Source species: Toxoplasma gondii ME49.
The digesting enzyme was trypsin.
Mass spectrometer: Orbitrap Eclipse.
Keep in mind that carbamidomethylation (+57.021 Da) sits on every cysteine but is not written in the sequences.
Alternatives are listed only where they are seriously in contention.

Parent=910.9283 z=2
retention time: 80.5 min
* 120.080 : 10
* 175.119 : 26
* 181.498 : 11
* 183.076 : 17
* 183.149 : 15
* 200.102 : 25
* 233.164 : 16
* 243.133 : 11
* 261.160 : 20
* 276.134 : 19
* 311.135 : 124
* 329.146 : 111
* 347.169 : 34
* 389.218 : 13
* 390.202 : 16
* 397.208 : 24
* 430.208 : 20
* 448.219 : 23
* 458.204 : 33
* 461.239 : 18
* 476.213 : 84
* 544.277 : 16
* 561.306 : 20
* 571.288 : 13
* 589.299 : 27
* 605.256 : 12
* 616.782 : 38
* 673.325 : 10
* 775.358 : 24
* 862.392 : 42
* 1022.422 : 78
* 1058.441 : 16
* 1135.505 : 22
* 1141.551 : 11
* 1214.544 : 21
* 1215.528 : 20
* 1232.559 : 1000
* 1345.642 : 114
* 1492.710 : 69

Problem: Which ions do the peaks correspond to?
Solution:
- 175.119: y1
- 347.169: y3
- 605.256: y5
- 775.358: y7
- 862.392: y8
- 1022.422: y9
- 1135.505: y10
- 1232.559: y11
- 616.782: y11++
- 673.325: y12++
- 1492.710: y13
- 329.146: b3
- 476.213: b4
- 589.299: b5
- 1345.642: b12
- 1214.544: y11-H2O
- 1215.528: y11-NH3
- 183.076: b2-H2O
- 311.135: b3-H2O
- 458.204: b4-H2O
- 571.288: b5-H2O
- 448.219: a4
- 561.306: a5
- 200.102: internal AQ
- 233.164: internal FL-CO
- 243.133: internal LE
- 261.160: internal FL
- 276.134: internal QF
- 389.218: internal QFL
- 120.080: imm. F

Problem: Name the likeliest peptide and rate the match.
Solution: EAQFLPICSGLEEGDR (near certain)